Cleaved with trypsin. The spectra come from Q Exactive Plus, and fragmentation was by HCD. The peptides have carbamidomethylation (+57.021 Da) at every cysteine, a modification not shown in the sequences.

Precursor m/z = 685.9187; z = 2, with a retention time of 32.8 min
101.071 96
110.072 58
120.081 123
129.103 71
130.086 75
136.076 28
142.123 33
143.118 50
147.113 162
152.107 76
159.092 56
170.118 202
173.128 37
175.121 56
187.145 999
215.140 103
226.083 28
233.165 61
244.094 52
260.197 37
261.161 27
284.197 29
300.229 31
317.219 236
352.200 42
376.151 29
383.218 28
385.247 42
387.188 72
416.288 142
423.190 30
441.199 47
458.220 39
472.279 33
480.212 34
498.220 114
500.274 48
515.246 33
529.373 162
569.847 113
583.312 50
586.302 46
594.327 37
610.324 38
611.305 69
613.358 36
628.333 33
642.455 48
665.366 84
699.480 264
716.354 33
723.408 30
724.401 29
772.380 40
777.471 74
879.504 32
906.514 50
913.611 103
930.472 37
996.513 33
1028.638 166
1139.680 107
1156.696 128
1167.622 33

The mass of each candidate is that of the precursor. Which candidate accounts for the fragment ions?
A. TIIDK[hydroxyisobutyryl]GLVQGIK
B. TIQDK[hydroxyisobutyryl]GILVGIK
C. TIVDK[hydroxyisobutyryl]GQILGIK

B, peptide TIQDK[hydroxyisobutyryl]GILVGIK. Number of matched b and y ions: 5 for A, 11 for B and 5 for C.

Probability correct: 0.90
Labelled peaks:
m/z 147.113: y1
m/z 260.197: y2
m/z 317.219: y3
m/z 416.288: y4
m/z 529.373: y5
m/z 642.455: y6
m/z 699.480: y7
m/z 913.611: y8
m/z 1028.638: y9
m/z 1156.696: y10
m/z 215.140: b2
m/z 129.103: y1-H2O
m/z 130.086: y1-NH3
m/z 1139.680: y10-NH3
m/z 569.847: y10-H2O(2+)
m/z 441.199: b4-NH3
m/z 187.145: a2
m/z 244.094: internal QD
m/z 284.197: internal GIL
m/z 385.247: internal K[hydroxyisobutyryl]GI
m/z 387.188: internal DK[hydroxyisobutyryl]G
m/z 500.274: internal DK[hydroxyisobutyryl]GI
m/z 515.246: internal QDK[hydroxyisobutyryl]G
m/z 101.071: immonium Q